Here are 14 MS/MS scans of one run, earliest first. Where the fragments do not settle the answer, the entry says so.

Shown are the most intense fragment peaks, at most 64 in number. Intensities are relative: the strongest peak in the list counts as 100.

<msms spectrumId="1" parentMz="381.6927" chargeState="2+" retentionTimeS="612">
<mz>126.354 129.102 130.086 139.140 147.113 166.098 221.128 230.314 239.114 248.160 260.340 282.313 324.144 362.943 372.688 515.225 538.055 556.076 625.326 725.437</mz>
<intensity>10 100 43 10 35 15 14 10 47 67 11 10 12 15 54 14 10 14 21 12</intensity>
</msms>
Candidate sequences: not identified

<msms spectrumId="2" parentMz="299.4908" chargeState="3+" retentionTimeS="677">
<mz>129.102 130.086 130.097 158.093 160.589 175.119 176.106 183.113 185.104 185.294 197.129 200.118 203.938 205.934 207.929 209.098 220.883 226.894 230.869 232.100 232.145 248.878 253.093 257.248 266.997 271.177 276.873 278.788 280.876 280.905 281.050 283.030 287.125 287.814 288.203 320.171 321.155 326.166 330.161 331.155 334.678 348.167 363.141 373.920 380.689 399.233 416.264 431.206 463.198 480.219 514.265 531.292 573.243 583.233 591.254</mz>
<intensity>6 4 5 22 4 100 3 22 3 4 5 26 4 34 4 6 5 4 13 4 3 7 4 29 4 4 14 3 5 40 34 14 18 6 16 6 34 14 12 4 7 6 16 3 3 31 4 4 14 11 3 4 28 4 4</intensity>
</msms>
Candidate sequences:
* EVHDQIR [95%]
Modified residues: none
Chemical formula: C37H61N13O13
Monoisotopic mass: 895.4512 Da
Mass error: -0.7 ppm
Cleavages seen: 5 of 6
Source protein: Transportin (tnpo, Q55CQ7)
Assignments: 158.09 y(1)-NH3; 175.12 y(1); 200.12 y(3)-NH3^2+; 232.10 b(4)-H2O^2+; 271.18 y(2)-NH3; 288.20 y(2); 326.17 y(5)-NH3^2+; 334.68 y(5)^2+; 348.17 b(3)-H2O; 399.23 y(3)-NH3; 416.26 y(3); 463.20 b(4)-H2O; 480.22 internal-VHDQ; 514.27 y(4)-NH3; 531.29 y(4); 591.25 b(5)-H2O

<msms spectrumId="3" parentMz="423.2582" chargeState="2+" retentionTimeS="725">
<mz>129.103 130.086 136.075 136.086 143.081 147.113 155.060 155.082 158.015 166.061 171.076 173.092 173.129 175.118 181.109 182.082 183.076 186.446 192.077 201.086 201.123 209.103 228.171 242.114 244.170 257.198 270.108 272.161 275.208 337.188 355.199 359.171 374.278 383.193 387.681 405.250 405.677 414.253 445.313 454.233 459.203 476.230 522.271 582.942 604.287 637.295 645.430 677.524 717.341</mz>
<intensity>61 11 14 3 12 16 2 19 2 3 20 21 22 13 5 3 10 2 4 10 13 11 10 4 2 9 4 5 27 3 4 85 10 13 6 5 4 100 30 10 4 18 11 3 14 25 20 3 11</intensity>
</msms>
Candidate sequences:
* EASLAVKK [85%]
Modified residues: none
Chemical formula: C37H68N10O12
Monoisotopic mass: 844.5018 Da
Mass error: +0.0 ppm
Cleavages seen: 5 of 7
Source protein: Large ribosomal subunit protein eL37 (rpl37, Q54MG6)
Assignments: 129.10 y(1)-H2O; 130.09 y(1)-NH3; 147.11 y(1); 173.09 a(2); 183.08 b(2)-H2O; 201.09 b(2); 257.20 y(2)-H2O; 270.11 b(3)-H2O; 272.16 internal-ASL; 275.21 y(2); 374.28 y(3); 383.19 b(4)-H2O; 414.25 precursor-H2O^2+; 445.31 y(4); 454.23 b(5)-H2O; 645.43 y(6)

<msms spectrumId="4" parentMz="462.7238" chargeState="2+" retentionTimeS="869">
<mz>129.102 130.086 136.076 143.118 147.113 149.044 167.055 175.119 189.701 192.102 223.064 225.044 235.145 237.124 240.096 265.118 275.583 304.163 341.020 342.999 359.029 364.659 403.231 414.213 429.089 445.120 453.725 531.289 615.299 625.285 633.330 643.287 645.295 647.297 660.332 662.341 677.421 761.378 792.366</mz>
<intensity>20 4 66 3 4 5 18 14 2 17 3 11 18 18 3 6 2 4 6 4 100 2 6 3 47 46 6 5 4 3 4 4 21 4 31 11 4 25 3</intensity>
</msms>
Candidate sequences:
* YTEQVER [95%]
Modified residues: none
Chemical formula: C39H61N11O15
Monoisotopic mass: 923.4349 Da
Mass error: -2.0 ppm
Cleavages seen: 6 of 6
Source protein: Probable cytochrome b-c1 complex subunit 7 (DDB_G0286171, Q54M82)
Assignments: 136.08 immonium Y; 175.12 y(1); 237.12 a(2); 265.12 b(2); 304.16 y(2); 403.23 y(3); 453.73 precursor-H2O^2+; 531.29 y(4); 660.33 y(5); 761.38 y(6)

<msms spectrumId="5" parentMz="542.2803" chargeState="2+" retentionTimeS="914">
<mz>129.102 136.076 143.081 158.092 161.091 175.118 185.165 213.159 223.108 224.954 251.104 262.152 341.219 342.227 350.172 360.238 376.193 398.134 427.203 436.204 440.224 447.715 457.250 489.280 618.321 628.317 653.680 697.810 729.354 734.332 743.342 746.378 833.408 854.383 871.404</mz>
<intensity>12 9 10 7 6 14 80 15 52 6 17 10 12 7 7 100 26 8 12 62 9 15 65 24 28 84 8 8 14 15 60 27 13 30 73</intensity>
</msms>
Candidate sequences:
* LVQDGNPANR [90%]
Modified residues: none
Chemical formula: C44H74N16O16
Monoisotopic mass: 1082.5469 Da
Mass error: -0.8 ppm
Cleavages seen: 5 of 9
Source protein: Drebrin-like protein (abpE-1, Q557J6)
Assignments: 158.09 y(1)-NH3; 175.12 y(1); 185.17 a(2); 213.16 b(2); 341.22 b(3); 427.20 y(8)-H2O^2+; 436.20 y(8)^2+; 440.22 y(4)-NH3; 457.25 y(4); 628.32 y(6); 743.34 y(7); 854.38 y(8)-NH3; 871.40 y(8)
Looks chimeric with: STM(ox)QELNSR, 2+, precursor 541.25. Ions: 262.15 y(2); 376.19 y(3); 489.28 y(4); 618.32 y(5); 746.38 y(6)

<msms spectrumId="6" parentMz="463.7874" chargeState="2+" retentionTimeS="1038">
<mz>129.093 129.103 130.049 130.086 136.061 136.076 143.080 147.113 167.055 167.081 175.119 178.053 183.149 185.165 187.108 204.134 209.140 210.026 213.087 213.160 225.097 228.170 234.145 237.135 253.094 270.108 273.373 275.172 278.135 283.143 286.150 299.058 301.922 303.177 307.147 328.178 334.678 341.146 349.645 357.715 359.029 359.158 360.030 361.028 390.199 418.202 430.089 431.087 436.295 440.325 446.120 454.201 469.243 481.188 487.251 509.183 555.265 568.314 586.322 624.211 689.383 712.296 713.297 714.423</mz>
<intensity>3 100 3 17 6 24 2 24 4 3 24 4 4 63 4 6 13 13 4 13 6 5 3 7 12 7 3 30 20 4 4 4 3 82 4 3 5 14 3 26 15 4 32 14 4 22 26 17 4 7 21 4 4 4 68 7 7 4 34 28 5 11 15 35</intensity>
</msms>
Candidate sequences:
* LVKVPDGAK [95%]
Modified residues: none
Chemical formula: C42H75N11O12
Monoisotopic mass: 925.5597 Da
Mass error: +0.6 ppm
Cleavages seen: 6 of 8
Source protein: Uncharacterized protein (DDB_G0274407, Q86KA1)
Assignments: 129.10 y(1)-H2O; 130.09 y(1)-NH3; 147.11 y(1); 185.17 a(2); 213.16 b(2); 270.11 internal-PDG; 275.17 y(3); 341.15 internal-PDGA; 357.72 y(7)^2+; 390.20 y(4); 440.33 b(4); 469.24 y(5)-H2O; 487.25 y(5); 568.31 y(6)-H2O; 586.32 y(6); 714.42 y(7)

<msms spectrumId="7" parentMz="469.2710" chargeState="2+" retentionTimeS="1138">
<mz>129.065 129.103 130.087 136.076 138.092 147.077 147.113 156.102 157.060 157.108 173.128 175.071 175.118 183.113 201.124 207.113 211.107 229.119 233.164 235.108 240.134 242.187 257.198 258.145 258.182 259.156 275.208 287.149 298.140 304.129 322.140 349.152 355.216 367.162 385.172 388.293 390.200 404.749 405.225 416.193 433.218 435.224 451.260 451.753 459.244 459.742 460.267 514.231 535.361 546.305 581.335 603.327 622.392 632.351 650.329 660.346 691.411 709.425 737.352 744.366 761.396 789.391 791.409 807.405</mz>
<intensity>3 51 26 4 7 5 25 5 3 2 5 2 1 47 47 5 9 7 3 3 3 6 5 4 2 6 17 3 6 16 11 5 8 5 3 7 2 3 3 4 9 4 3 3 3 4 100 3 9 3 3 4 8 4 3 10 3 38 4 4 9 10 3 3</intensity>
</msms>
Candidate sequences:
* EVSSFIKK [99%]
Modified residues: none
Chemical formula: C43H72N10O13
Monoisotopic mass: 936.5280 Da
Mass error: -0.6 ppm
Cleavages seen: 7 of 7
Assignments: 129.10 y(1)-H2O; 130.09 y(1)-NH3; 147.08 internal-SS-CO; 147.11 y(1); 157.06 internal-SS-H2O; 175.07 internal-SS; 201.12 a(2); 207.11 internal-SF-CO; 211.11 b(2)-H2O; 229.12 b(2); 235.11 internal-SF; 242.19 internal-IK; 257.20 y(2)-H2O; 258.18 y(2)-NH3; 275.21 y(2); 298.14 b(3)-H2O; 304.13 internal-SSF-H2O; 322.14 internal-SSF; 355.22 y(6)^2+; 385.17 b(4)-H2O; 388.29 y(3); 404.75 y(7)^2+; 435.22 internal-SSFI; 460.27 precursor-H2O^2+; 535.36 y(4); 622.39 y(5); 691.41 y(6)-H2O; 709.43 y(6)
Looks chimeric with: RFELGGEK, 2+, precursor 468.25. Ions: 390.20 y(4); 433.22 b(3); 546.31 b(4); 603.33 b(5); 660.35 b(6); 789.39 b(7)

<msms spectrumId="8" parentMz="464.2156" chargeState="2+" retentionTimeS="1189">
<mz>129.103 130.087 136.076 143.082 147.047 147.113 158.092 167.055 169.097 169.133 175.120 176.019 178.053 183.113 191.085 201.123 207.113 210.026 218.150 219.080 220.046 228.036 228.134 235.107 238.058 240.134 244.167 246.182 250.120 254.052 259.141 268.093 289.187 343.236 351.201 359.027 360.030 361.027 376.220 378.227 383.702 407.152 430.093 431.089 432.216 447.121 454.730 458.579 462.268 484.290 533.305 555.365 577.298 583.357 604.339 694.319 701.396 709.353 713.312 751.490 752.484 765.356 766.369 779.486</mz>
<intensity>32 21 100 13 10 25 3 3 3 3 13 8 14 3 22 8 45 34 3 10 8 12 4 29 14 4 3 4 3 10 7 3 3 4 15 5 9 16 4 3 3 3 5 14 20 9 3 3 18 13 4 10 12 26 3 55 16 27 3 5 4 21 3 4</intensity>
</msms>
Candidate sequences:
* M(ox)ADAFSAAK [70%]
Assignments: 129.10 y(1)-H2O; 130.09 y(1)-NH3; 147.11 y(1); 191.09 a(2); 201.12 y(2)-NH3; 218.15 y(2); 219.08 b(2); 289.19 y(3); 376.22 y(4); 432.22 precursor-CH4SO^2+; 577.30 y(6)-NH3; 709.35 y(7)
Looks chimeric with: LNPAAVSTR, 2+, precursor 464.76. Ions: 175.12 y(1); 228.13 b(2); 462.27 y(4); 533.31 y(5); 604.34 y(6); 701.40 y(7)

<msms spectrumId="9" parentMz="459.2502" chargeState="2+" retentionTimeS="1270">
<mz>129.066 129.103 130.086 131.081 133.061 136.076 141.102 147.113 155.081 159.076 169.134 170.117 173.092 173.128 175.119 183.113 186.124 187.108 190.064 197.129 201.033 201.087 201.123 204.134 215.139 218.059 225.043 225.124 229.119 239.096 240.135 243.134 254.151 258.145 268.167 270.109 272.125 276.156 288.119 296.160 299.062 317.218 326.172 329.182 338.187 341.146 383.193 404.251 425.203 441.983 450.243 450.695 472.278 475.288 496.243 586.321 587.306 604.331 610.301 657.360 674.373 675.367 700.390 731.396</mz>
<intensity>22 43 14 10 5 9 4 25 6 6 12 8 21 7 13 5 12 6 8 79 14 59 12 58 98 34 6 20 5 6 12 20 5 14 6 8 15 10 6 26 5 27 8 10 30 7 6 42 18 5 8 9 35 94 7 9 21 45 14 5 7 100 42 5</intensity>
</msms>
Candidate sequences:
* EIAEASLGK [99%]
Modified residues: none
Chemical formula: C39H68N10O15
Monoisotopic mass: 916.4866 Da
Mass error: -0.8 ppm
Cleavages seen: 7 of 8
Source protein: Luminal-binding protein 2 (bip2, Q8T869)
Assignments: 129.10 y(1)-H2O; 130.09 y(1)-NH3; 131.08 internal-AS-CO; 147.11 y(1); 159.08 internal-AS; 173.09 internal-AE-CO; 173.13 internal-SL-CO; 183.11 internal-SL-H2O; 186.12 y(2)-H2O; 187.11 y(2)-NH3; 201.09 internal-AE; 201.12 internal-SL; 204.13 y(2); 215.14 a(2); 225.12 b(2)-H2O; 240.14 internal-SLG-H2O; 243.13 b(2); 258.15 internal-SLG; 270.11 internal-EAS-H2O; 272.13 internal-AEA; 288.12 internal-EAS; 296.16 b(3)-H2O; 317.22 y(3); 329.18 y(7)-H2O^2+; 338.19 y(7)^2+; 404.25 y(4); 425.20 b(4)-H2O; 450.24 precursor-H2O^2+; 475.29 y(5); 496.24 b(5)-H2O; 586.32 y(6)-H2O; 587.31 y(6)-NH3; 604.33 y(6); 657.36 y(7)-H2O; 675.37 y(7)

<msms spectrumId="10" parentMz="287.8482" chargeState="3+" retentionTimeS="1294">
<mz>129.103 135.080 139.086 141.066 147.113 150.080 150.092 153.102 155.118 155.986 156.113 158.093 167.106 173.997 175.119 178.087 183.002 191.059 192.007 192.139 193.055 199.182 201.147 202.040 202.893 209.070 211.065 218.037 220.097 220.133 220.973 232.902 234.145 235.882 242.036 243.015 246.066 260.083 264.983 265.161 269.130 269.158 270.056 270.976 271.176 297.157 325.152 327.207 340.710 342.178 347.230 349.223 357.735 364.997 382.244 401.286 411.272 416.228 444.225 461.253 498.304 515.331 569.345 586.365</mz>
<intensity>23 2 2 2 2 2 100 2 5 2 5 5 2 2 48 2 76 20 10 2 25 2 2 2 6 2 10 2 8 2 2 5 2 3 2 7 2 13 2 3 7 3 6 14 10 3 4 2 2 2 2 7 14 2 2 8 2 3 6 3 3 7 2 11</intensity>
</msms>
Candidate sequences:
* FKANLIR [90%]
Modified residues: none
Chemical formula: C40H68N12O9
Monoisotopic mass: 860.5232 Da
Mass error: -0.5 ppm
Cleavages seen: 5 of 6
Source protein: Large ribosomal subunit protein eL14 (rpl14, Q54Z09)
Assignments: 158.09 y(1)-NH3; 175.12 y(1); 201.15 y(3)^2+; 271.18 y(2)-NH3; 349.22 y(6)-NH3^2+; 357.74 y(6)^2+; 401.29 y(3); 444.23 b(4)-NH3; 461.25 b(4); 498.30 y(4)-NH3; 515.33 y(4); 569.35 y(5)-NH3; 586.37 y(5)

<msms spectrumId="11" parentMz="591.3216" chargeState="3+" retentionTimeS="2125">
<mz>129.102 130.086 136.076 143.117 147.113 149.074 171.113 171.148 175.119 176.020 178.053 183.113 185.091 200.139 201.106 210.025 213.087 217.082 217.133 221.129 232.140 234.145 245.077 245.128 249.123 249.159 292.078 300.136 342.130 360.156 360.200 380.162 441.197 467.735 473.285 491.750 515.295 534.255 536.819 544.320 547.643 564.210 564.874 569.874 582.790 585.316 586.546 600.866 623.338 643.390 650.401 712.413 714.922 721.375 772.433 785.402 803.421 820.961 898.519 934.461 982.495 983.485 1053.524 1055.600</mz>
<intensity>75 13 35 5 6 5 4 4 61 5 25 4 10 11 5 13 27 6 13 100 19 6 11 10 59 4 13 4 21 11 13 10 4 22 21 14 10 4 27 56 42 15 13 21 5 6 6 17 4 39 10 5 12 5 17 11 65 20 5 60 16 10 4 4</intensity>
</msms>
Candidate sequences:
* MPDEVKPFVVAIRDR [99%]
Modified residues: none
Chemical formula: C79H130N22O22S
Monoisotopic mass: 1770.9451 Da
Mass error: -1.2 ppm
Cleavages seen: 7 of 14
Source protein: Transportin (tnpo, Q55CQ7)
Assignments: 175.12 y(1); 201.11 a(2); 515.30 y(13)^3+; 536.82 y(9)^2+; 547.64 y(14)^3+; 585.32 precursor-H2O^3+; 600.87 y(10)^2+; 650.40 y(11)^2+; 712.41 y(6)-NH3; 714.92 y(12)^2+; 772.43 y(13)^2+; 820.96 y(14)^2+; 1055.60 y(9)-NH3
Looks chimeric with: TFMC(cam)VALQGR, 2+, precursor 591.79. Ions: 232.14 y(2); 249.12 b(2); 360.20 y(3); 380.16 b(3); 473.29 y(4); 544.32 y(5); 643.39 y(6); 803.42 y(7); 934.46 y(8)

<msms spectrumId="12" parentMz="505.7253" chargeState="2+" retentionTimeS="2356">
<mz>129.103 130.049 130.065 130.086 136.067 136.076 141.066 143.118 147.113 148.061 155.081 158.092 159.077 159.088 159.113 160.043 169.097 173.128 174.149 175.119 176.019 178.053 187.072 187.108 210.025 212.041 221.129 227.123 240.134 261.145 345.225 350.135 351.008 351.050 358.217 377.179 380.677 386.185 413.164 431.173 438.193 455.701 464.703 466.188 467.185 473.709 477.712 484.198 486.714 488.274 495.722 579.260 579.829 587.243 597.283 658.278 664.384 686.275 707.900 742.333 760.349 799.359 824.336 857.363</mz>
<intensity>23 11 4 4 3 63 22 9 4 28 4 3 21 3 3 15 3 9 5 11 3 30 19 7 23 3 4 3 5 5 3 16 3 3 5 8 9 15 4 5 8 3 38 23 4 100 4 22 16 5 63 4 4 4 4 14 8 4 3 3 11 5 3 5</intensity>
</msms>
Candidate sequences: unassigned

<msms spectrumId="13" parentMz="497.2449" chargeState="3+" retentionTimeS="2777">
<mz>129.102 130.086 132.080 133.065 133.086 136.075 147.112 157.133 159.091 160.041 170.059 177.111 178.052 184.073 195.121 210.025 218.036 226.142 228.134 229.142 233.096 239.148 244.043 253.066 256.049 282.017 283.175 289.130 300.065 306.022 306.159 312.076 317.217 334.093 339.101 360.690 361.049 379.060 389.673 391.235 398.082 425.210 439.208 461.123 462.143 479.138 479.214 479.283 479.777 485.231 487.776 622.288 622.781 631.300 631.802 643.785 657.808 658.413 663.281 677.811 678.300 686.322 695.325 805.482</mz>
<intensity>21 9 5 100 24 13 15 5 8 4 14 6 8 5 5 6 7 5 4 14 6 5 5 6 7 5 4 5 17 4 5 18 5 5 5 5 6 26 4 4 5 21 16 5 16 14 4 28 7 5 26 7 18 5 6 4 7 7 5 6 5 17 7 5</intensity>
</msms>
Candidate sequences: no reliable match

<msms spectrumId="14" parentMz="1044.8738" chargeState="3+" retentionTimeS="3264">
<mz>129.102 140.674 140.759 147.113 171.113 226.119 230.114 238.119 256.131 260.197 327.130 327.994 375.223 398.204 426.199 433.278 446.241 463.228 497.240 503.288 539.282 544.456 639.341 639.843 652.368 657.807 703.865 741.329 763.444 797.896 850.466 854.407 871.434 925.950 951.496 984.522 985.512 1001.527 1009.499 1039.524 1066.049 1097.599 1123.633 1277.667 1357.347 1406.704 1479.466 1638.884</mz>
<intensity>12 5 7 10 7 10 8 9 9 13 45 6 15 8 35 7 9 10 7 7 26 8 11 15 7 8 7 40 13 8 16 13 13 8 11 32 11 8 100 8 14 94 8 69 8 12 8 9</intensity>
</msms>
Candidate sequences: no reliable match

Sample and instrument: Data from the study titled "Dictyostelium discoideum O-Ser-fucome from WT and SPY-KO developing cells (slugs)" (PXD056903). Taxon: Dictyostelium discoideum. Anti-FOS antibody bead immunoprecipitation from CHAPS lysate, elution with methylfucoside in urea, reduction, alkylation, LysC/trypsin digestion, C18 cleanup; nanoLC 75 min gradient, Q Exactive Plus, stepped HCD, top 20. Conditions of this sample: strain: AX3; genotype: wild type; treatment: immunoprecipitation with anti-O-Ser-fucose antibody; extract: anti-FOS immunoprecipitate. Proteolytic enzyme: trypsin. Acquisition details: instrument Q Exactive Plus, fragmentation HCD.